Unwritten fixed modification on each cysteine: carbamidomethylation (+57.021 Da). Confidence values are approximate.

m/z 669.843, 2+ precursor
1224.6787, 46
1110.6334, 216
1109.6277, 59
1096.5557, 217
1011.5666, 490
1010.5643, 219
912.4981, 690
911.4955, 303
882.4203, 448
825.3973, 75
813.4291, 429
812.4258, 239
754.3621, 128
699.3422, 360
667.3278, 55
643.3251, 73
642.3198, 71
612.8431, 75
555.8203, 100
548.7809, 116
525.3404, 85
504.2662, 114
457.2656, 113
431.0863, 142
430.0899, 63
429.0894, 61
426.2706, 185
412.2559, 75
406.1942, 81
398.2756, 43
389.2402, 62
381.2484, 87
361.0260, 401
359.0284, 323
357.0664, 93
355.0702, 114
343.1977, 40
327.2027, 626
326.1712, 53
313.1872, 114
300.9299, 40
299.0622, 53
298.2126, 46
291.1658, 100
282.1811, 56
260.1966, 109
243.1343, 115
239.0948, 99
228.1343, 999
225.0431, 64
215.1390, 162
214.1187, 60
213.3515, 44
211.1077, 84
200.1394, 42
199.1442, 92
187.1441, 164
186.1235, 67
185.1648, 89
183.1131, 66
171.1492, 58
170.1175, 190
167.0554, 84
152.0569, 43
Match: IEK[hydroxyisobutyryl]GASYDEIK (prob. 90%)
Modifications: hydroxyisobutyrylation on K3; Chemical formula: C59H95N13O22; Matched intensity: 17%; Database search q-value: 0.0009; Residues the ladder does not order: I1-E2, I10-K11
Fragment assignments: 260.1966: y2 | 389.2402: y3 | 504.2662: y4 | 667.3278: y5 | 754.3621: y6 | 825.3973: y7 | 882.4203: y8 | 1096.5557: y9 | 548.7809: y9^2 | 243.1343: b2 | 457.2656: b3 | 215.1390: a2

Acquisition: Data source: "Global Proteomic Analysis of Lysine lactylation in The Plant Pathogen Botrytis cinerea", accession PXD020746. Mycelia grown in YEPD, lysed in urea buffer, TCA/acetone precipitated, trypsin digested, high-pH reverse-phase fractionated, anti-lactyllysine immunoaffinity enriched; nanoLC C18 reversed-phase, Q Exactive Orbitrap data-dependent MS/MS. Conditions of this sample: organism: Botrytis cinerea; strain: B05.10; material: mycelium; genotype: wild type; medium: YEPD; extract: anti-lactyllysine enriched tryptic peptides. Digestion enzyme: trypsin. Fragmentation was carried out by HCD, with Q Exactive HF as the instrument.